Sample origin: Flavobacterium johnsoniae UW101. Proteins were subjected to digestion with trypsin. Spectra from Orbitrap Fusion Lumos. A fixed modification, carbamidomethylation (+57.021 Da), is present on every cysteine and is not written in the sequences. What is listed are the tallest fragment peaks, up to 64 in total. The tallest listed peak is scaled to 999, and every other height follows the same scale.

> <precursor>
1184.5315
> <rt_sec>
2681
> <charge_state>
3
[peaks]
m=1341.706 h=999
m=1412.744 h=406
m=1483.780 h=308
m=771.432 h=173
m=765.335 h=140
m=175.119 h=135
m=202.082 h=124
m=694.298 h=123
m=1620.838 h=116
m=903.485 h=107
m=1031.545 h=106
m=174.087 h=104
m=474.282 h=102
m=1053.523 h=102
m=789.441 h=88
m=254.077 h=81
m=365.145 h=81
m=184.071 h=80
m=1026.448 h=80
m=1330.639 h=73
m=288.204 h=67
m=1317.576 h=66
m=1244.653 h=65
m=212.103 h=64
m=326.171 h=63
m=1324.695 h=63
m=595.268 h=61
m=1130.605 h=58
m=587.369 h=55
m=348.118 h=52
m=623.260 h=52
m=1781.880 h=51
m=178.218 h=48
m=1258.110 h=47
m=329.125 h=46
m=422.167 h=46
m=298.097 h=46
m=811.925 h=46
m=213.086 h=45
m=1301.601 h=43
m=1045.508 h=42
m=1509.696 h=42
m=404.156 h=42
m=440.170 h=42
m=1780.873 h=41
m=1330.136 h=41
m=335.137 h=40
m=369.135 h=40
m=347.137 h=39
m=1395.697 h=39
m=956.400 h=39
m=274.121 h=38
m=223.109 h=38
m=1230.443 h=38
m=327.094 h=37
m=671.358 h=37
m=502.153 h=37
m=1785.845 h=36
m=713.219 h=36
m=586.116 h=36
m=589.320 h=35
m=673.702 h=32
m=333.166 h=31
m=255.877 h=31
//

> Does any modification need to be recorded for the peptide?
Yes. Modification(s): oxidation on W27.

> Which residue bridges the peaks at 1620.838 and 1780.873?
The gap comes to 160.035. The residue that fits is cysteine (C) with carbamidomethylation, residue mass 160.031.

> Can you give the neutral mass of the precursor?
The expression (m/z − 1.00728) × 3 evaluates to 3550.573 Da.

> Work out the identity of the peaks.
174.087 a2 | 175.119 y1 | 184.071 b2-H2O | 202.082 b2 | 212.103 PN internal | 213.086 PD internal | 274.121 LC internal | 288.204 y2 | 298.097 CH internal | 326.171 PDL internal | 335.137 YGN internal | 347.137 b3-H2O | 348.118 b3-NH3 | 365.145 b3 | 369.135 CHA internal | 404.156 b4-H2O | 422.167 b4 | 440.170 CHAA internal | 474.282 y3 | 587.369 y4 | 623.260 PDLCH internal | 671.358 y10++ | 694.298 PDLCHA internal | 789.441 y5 | 903.485 y6 | 1031.545 y7 | 1053.523 y17++ | 1130.605 y8 | 1244.653 y9 | 1341.706 y10 | 1412.744 y11 | 1483.780 y12 | 1620.838 y13 | 1780.873 y14 | 1781.880 y14 isotope

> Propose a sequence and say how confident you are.
NSYGNNDEGSFGGFPDLCHAAPNVQNW(ox)LWLR
Confidence in the match: probable